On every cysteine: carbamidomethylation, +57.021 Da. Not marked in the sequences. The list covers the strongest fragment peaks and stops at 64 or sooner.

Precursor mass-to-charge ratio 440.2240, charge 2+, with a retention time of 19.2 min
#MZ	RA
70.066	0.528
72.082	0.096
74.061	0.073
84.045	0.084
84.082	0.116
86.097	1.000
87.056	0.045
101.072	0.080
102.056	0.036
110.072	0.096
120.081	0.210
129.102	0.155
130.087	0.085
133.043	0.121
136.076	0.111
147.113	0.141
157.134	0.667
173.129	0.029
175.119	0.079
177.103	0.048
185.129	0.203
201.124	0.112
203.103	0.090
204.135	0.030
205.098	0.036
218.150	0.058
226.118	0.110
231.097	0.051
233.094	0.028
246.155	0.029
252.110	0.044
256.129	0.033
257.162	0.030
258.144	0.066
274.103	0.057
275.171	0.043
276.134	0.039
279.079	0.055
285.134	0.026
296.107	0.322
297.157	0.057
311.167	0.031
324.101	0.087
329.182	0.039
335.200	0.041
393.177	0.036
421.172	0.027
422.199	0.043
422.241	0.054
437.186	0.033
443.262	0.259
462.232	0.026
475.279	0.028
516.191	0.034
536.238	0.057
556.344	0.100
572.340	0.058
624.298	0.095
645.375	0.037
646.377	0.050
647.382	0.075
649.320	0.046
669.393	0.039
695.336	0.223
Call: CYLPQAK
Estimated confidence: high, 95%
Competing matches: none
Chemical formula: C39H62N10O11S | Theoretical neutral mass: 878.4320 Da | Precursor mass error: +1.6 ppm | Matched intensity: 53% | Backbone bonds with an ion: 4 of 6 | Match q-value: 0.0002 | Neutral mass: 878.433 Da | Residues the ladder does not order: C1-Y2, P4-Q5
Peak assignments: y1 147.113 | y2 218.150 | y4 443.262 | y5 556.344 | b2 324.101 | b3 437.186 | y1-H2O 129.102 | y1-NH3 130.087 | y2-NH3 201.124 | y3-NH3 329.182 | a1 133.043 | a2 296.107 | internal-PQ 226.118 | internal-PQA 297.157 | imm. P 70.066 | imm. Q-NH3 84.045 | imm. K-NH3 84.082 | imm. L/I 86.097 | imm. Q 101.072 | imm. Y 136.076

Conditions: The proteins underwent trypsin digestion. Fragmentation: HCD.